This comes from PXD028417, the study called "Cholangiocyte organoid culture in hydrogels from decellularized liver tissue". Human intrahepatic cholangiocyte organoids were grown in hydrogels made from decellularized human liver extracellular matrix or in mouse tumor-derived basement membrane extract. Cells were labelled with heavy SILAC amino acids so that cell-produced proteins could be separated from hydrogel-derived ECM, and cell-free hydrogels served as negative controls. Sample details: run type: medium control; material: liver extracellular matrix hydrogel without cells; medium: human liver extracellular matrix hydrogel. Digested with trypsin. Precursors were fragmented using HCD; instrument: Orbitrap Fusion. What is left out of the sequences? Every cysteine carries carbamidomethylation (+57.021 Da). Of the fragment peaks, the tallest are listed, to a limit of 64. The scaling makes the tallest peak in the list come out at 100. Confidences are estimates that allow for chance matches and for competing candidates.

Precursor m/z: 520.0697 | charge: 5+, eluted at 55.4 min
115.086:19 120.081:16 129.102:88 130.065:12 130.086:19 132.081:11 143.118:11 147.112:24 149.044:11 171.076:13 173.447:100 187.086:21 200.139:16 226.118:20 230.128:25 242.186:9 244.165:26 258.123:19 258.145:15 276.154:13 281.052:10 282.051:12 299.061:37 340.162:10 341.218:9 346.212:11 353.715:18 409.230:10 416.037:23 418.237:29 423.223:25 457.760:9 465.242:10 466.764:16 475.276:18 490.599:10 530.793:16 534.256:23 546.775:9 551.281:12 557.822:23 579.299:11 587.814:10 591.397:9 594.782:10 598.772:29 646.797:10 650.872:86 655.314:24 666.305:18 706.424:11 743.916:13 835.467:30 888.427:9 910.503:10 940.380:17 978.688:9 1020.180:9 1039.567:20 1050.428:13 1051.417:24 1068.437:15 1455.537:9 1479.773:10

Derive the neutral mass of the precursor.
2595.312 Da, from (m/z − 1.00728) × 5.

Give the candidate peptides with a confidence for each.
LKHLVDEPQNLIKQNCDQFEK
Match confidence: 99%
Lower-ranked matches: none close

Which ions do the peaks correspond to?
F immonium 120.08; y1-H2O 129.10; y1-NH3 130.09; y1 147.11; b2 242.19; y2-H2O 258.15; y2 276.15; int(PQN) 340.16; int(NLI) 341.22; b6²⁺ 353.72; b7-H2O²⁺ 409.23; b7²⁺ 418.24; y3 423.22; b8-H2O²⁺ 457.76; int(HLVD) 465.24; b8²⁺ 466.76; b9²⁺ 530.79; y4-NH3 534.26; y4 551.28; b10-NH3²⁺ 579.30; b10²⁺ 587.81; b5 591.40; y9²⁺ 598.77; y10-NH3²⁺ 646.80; y10²⁺ 655.31; y5 666.31; b6 706.42; b7 835.47; y7 940.38; y8-H2O 1050.43; y8-NH3 1051.42; y8 1068.44

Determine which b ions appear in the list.
b2, b5, b6, b7, b8, b9 and b10.

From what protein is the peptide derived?
Albumin (ALB, P02769, Bos taurus), residues 400 to 420.

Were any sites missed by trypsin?
Number missed: 2, directly after K2 and K13.